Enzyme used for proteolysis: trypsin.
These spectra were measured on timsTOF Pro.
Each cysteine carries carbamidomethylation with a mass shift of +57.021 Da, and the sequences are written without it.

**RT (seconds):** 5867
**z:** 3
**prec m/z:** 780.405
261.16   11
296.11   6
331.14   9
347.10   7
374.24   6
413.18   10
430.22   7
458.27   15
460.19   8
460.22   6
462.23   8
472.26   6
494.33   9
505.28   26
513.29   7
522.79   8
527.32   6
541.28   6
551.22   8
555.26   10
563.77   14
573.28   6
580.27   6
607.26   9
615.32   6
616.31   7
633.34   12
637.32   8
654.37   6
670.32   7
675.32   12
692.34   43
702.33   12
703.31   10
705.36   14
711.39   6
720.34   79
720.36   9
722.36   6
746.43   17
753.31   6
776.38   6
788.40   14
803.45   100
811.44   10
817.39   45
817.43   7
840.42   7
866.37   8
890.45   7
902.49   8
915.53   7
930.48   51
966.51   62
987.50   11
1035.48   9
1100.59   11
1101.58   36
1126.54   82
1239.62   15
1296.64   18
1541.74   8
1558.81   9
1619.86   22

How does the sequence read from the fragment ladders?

The neutral mass of the precursor (m/z 780.405, 3+) is 2338.193 Da.

From a start of water plus a proton (19.018), the y ions read from the C-terminal end:
y(n) 374.24: +355.22 = an unread stretch
y(n) 505.28: +131.04 = M
y(n) 633.34: +128.06 = Q
y(n) 746.43: +113.09 = L/I
y(n) 803.45: +57.02 = G
y(n) 966.51: +163.06 = Y
y(n) 1126.54: +160.03 = C(+57.02)
y(n) 1239.62: +113.08 = L/I
y(n) 1296.64: +57.02 = G
y(n) 1619.86: +323.22 = an unread stretch
The gap from the last y ion to the whole peptide (MH+) is 719.34, which corresponds to an unread stretch

From a start of one proton (1.007), the b ions read from the N-terminal end:
b2 261.16: +260.15 = a gap that may be F + L/I (this step gives no order)
b(n) 607.26: +346.10 = a gap that may be C(+57.02) + W (this step gives no order)
b(n) 720.34: +113.08 = L/I
b(n) 817.39: +97.05 = P
b(n) 930.48: +113.09 = L/I
b(n) 1100.59: +170.11 = a gap that may be A + V, or G + L/I (this step gives no order)

Given the precursor mass, the b ion at 930.48 and the y ion at 1296.64 break bonds that are 113.09 apart: L/I

From these steps alone: [260.15][346.10]LPLLGLCYGLQM[355.22]. Leu and Ile weigh the same, so both are written L.

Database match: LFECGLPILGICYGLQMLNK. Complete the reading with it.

LF weighs 260.152, for the gap of 260.15.
EC(+57.02)G weighs 346.095, for the gap of 346.10.
LNK weighs 355.222, for the gap of 355.22.
The peptide's calculated mass is 2338.189 Da.

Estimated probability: 0.99
Peak annotations:
y7 803.45
y9 1126.54
b6 720.34
y8 966.51
b8 930.48
b7 817.39
a6 692.34
y4 505.28
y14 1619.86
y11 1296.64
y6 746.43
y10 1239.62
y9++ 563.77
b6-H2O 702.33
y5 633.34
b10 1100.59
b2 261.16
y9-NH3++ 555.26
b5 607.26
internal-CGL 331.14
internal-YGLQ 462.23
internal-ECGL 460.19
y5-NH3 616.31
internal-ECG 347.10
y3 374.24
internal-PILGIC 654.37